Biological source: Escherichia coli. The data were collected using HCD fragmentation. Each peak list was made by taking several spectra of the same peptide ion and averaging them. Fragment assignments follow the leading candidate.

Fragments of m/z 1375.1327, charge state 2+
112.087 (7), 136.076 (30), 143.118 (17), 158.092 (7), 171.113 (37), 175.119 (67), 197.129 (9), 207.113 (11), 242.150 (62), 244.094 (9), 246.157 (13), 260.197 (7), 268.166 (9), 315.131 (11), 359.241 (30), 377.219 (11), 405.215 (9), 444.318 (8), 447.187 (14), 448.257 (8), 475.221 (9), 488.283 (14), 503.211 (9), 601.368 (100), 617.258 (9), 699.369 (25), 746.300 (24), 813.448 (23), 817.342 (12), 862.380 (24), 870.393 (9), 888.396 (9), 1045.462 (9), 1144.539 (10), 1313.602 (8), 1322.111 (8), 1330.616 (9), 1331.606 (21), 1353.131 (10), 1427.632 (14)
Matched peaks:
immonium R-17 112.087
immonium Y 136.076
a2 143.118
y1-17 158.092
b2 171.113
y1 175.119
b3 242.150
y2 246.157
y3 359.241
a4 377.219
b4 405.215
y4 488.283
y5 601.368
y6-17 699.369
y7 813.448
Assignment: GLAYAPYADLVWC[Carbamidomethyl]ETSTPDLELAR + a potassium ion in place of a proton (+37.956 Da) (site open), 0.90
Source protein: Isocitrate lyase (aceA, P0A9G6) | Protein positions: 276-299